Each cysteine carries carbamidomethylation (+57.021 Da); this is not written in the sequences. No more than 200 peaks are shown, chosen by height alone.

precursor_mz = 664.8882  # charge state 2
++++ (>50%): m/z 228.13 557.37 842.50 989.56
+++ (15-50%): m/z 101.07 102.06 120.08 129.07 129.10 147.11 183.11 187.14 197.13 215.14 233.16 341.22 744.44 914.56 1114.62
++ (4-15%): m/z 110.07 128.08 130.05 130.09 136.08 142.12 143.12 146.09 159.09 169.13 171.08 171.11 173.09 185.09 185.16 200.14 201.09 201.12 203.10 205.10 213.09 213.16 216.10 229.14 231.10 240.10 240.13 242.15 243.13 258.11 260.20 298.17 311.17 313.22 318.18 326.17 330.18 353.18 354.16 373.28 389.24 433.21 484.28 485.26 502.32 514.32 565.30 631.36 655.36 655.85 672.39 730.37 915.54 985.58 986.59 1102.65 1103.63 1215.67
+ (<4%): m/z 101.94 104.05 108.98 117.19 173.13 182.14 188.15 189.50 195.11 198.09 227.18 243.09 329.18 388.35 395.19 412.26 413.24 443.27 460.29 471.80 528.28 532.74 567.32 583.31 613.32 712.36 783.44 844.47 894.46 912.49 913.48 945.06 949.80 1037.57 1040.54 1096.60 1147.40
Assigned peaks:
187.14,a2
197.13,b2-18
102.06,E immonium
215.14,b2
147.11,y1
1114.62,y10
744.44,y6
914.56,y8
129.10,y1-18
130.09,y1-17
986.59,y9 iso1
985.58,y9
240.10,internal EAG-18
1215.67,y11
326.17,b3-18
389.24,y3
258.11,internal EAG
502.32,y4
631.36,y5
485.26,internal EILE
1096.60,y10-18
567.32,b6-18
188.15,a2 iso1
First choice: ITEAGLIEILEK (0.98)
PTMs: none
Molecular formula: C60H105N13O20
Mass error: +1.5 ppm
Intensity explained: 28%
Bonds covered: 9 of 11
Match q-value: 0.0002
Protein's organism: Danio rerio
Order taken from the database: G5-L6, L10-E11

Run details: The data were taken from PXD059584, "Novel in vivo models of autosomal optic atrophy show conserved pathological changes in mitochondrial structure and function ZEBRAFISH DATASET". The sample originates from Danio rerio. The sample: material: larval heads. The peptides result from digestion with trypsin. What were the spectra measured on? Q Exactive. Where isotope peaks gave a fragment's charge, it was converted to its singly charged m/z.